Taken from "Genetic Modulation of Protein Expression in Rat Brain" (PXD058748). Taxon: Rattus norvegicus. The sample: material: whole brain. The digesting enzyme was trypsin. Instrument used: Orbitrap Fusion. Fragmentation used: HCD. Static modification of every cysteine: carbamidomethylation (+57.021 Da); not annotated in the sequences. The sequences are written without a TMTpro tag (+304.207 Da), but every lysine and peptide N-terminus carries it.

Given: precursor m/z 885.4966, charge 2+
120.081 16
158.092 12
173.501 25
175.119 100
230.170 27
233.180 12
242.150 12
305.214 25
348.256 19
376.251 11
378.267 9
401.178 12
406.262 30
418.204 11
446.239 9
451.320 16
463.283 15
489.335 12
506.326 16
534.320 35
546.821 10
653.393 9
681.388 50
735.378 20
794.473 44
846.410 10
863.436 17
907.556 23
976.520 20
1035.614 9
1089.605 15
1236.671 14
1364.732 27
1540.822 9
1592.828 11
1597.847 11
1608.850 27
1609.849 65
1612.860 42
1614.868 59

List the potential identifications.
TGAFLLQGFIQDR
Conf.: 99%
Alternatives: none found

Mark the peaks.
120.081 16 Imm-F
158.092 12 y1-NH3
173.501 25 ?
175.119 100 y1
230.170 27 ?
233.180 12 ?
242.150 12 int. LQ
305.214 25 cleaved tag
348.256 19 ?
376.251 11 ?
378.267 9 a1
401.178 12 y3-NH3
406.262 30 b1
418.204 11 y3
446.239 9 int. LQGF
451.320 16 ?
463.283 15 b2
489.335 12 ?
506.326 16 a3
534.320 35 b3
546.821 10 ?
653.393 9 a4
681.388 50 b4
735.378 20 y6
794.473 44 b5
846.410 10 y7-NH3
863.436 17 y7
907.556 23 b6
976.520 20 y8
1035.614 9 b7
1089.605 15 y9
1236.671 14 y10
1364.732 27 y12
1540.822 9 ?
1592.828 11 ?
1597.847 11 ?
1608.850 27 ?
1609.849 65 ?
1612.860 42 ?
1614.868 59 ?

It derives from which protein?
Apoptosis regulator BAX (Bax, Q63690), residues 22 to 34; it is shared, with other genes numbering 1.

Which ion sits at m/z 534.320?
At m/z 534.320 the ion is b3, which denotes the first 3 residues (TGA), charge 1+.

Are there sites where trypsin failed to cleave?
Missed sites: 0.

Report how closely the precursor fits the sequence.
The deviation from the calculated m/z of 885.4971 is -0.6 ppm.